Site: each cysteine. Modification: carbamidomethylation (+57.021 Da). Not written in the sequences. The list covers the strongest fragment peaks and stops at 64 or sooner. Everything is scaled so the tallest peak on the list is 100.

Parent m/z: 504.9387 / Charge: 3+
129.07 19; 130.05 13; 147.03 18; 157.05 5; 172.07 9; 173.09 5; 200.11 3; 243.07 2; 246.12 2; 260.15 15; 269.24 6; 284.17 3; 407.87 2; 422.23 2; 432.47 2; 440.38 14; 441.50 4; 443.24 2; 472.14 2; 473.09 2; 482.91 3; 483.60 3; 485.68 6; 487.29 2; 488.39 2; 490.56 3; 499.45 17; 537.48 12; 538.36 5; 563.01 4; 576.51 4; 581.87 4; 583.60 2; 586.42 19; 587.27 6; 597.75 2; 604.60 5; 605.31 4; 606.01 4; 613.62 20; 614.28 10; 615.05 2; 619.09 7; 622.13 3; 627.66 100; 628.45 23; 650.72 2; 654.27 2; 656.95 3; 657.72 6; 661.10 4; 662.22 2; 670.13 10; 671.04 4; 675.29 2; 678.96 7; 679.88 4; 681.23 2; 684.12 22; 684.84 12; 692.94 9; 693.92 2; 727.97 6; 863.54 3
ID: RPGEPLGTRCEIK, 99%
Modifications: only the fixed ones
Mass error: +4.2 ppm
Intensity explained: 46%
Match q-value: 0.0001
Observed mass: 1511.794 Da
Residues whose order the peaks leave open: P2-E4, P5-L6, G7-R9
Annotated peaks:
ion	m/z
y1 +K	147.03
y2 +I	260.15
y7	863.54
y7^2	432.47
y12^2	678.96
b4	440.38
b9^2	482.91
b10^2 +C	563.01
b11^2 +E	627.66
b12^2 +I	684.12
y12-18^2	670.13
b4-18	422.23
a1 or y1-18	129.07
y9^2 or b5	537.48
b4 iso1	441.50

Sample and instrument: Taxonomy: Methylorubrum extorquens PA1. Recorded for this sample: strain: PA1; material: bacterial cells. Peptides were produced with trypsin as the protease. Instrument: Orbitrap Fusion, HCD. Fragment m/z values are accurate only to about 0.5.